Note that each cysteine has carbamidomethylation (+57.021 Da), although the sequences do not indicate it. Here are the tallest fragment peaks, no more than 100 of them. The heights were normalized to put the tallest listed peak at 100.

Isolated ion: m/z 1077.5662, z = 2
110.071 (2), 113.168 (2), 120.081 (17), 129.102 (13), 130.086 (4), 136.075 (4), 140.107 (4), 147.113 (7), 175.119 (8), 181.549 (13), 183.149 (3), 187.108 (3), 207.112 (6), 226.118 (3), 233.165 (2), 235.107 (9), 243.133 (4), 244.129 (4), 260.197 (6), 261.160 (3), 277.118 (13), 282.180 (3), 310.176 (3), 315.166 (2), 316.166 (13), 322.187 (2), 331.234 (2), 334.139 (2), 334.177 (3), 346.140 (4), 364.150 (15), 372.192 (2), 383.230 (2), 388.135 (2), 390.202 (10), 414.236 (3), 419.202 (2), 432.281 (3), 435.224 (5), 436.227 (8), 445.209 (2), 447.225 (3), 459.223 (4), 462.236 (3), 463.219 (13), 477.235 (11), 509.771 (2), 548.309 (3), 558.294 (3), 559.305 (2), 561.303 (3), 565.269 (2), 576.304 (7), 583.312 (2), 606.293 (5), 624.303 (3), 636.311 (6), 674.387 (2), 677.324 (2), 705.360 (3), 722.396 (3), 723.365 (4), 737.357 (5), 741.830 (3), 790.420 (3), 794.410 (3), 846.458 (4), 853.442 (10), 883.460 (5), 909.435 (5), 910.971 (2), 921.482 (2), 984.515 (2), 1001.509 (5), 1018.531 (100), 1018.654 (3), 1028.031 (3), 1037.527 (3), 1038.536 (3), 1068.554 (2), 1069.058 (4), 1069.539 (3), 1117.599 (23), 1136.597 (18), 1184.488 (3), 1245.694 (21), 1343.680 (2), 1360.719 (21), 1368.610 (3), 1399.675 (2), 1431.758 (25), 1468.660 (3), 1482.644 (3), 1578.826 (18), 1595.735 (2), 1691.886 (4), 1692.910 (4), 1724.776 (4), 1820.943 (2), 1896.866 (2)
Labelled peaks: 175.12 (y1); 322.19 (y2); 436.23 (y3); 565.27 (y4); 636.31 (y5); 737.36 (y6); 921.48 (y7); 1018.53 (y8); 1117.60 (y9); 559.31 (y9++); 1245.69 (y10); 1360.72 (y11); 1431.76 (y12); 1578.83 (y13); 846.46 (y14++); 1820.94 (y15); 910.97 (y15++); 984.52 (y16++); 1028.03 (y17++); 187.11 (b2); 334.18 (b3); 463.22 (b4); 576.30 (b5); 723.37 (b6); 794.41 (b7); 909.44 (b8); 1037.53 (b9); 1136.60 (b10); 419.20 (y3-NH3); 1001.51 (y8-NH3); 316.17 (b3-H2O); 445.21 (b4-H2O); 558.29 (b5-H2O); 705.36 (b6-H2O); 435.22 (a4); 548.31 (a5); 1068.55 (p-H2O++); 1069.06 (p-NH3++); 207.11 (int(SF-CO)); 233.17 (int(LF-CO)); 235.11 (int(SF)); 243.13 (int(EL)); 244.13 (int(DK)); 261.16 (int(LF)); 277.12 (int(FE)); 282.18 (int(PK[Propionyl])); 315.17 (int(ADK)); 334.14 (int(FAD)); 346.14 (int(SFE-H2O)); 364.15 (int(SFE)); 372.19 (int(FEL-H2O)); 383.23 (int(PK[Propionyl]T)); 390.20 (int(FEL)); 414.24 (int(ADKV)); 447.23 (int(LFAD)); 462.24 (int(FADK)); 477.24 (int(SFEL)); 583.31 (int(PK[Propionyl]TAE)); 120.08 (F immonium); 1038.54 (b9 M+1)
Best hit: VSFELFADKVPK[Propionyl]TAENFR
Posterior probability: 90%
Formula: C100H152N24O29 | Theoretical neutral mass: 2153.1157 Da | Error: +1.0 ppm | Intensity explained: 76% | Cleavages seen: 17 of 17 | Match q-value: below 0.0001 | From protein: Peptidyl-prolyl cis-trans isomerase A (PPIA, P62937) | Residues whose order the peaks leave open: none

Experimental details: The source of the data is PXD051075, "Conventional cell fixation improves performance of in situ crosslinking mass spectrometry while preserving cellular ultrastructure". Organisms in this study: Escherichia coli and Homo sapiens. Recorded for this sample: strain: A549; material: cells; treatment: no fixation; dose: 1 mM labeling reagent; time: 30 min labeling; medium: Ham's F-12K with 10% FBS. The digest was prepared with trypsin. Which instrument and fragmentation? Orbitrap Eclipse and HCD.